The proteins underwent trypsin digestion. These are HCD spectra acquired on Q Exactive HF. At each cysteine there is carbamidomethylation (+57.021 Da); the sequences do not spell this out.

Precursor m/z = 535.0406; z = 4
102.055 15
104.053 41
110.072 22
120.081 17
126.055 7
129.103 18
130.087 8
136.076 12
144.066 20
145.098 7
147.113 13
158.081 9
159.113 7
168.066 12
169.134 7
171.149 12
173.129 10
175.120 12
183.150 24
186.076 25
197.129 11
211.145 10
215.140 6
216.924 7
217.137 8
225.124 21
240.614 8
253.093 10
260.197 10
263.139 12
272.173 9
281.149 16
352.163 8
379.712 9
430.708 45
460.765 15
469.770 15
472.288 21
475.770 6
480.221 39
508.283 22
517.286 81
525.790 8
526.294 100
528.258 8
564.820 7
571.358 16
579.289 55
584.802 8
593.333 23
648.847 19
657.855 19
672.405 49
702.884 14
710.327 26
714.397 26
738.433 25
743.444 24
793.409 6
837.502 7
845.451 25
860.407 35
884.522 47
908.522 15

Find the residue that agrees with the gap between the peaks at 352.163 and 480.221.
gap=128.058; residue=glutamine (Q); residue mass=128.059

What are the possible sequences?
- HDVQVMIEGPGHVPMHLIK - 90%

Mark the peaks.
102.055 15 imm(E)
104.053 41 imm(M)
110.072 22 imm(H)
120.081 17 none
126.055 7 none
129.103 18 y(1)-H2O
130.087 8 y(1)-NH3
136.076 12 none
144.066 20 none
145.098 7 none
147.113 13 y(1)
158.081 9 none
159.113 7 none
168.066 12 none
169.134 7 none
171.149 12 none
173.129 10 none
175.120 12 none
183.150 24 none
186.076 25 none
197.129 11 none
211.145 10 none
215.140 6 none
216.924 7 none
217.137 8 none
225.124 21 none
240.614 8 b(4)++
253.093 10 b(2)
260.197 10 y(2)
263.139 12 none
272.173 9 none
281.149 16 none
352.163 8 b(3)
379.712 9 none
430.708 45 none
460.765 15 none
469.770 15 none
472.288 21 none
475.770 6 none
480.221 39 b(4)
508.283 22 none
517.286 81 none
525.790 8 none
526.294 100 none
528.258 8 none
564.820 7 y(10)++
571.358 16 none
579.289 55 b(5)
584.802 8 none
593.333 23 y(11)++
648.847 19 y(12)-H2O++
657.855 19 y(12)++
672.405 49 none
702.884 14 none
710.327 26 b(6)
714.397 26 y(13)++
738.433 25 y(6)
743.444 24 none
793.409 6 none
837.502 7 y(7)
845.451 25 none
860.407 35 none
884.522 47 none
908.522 15 none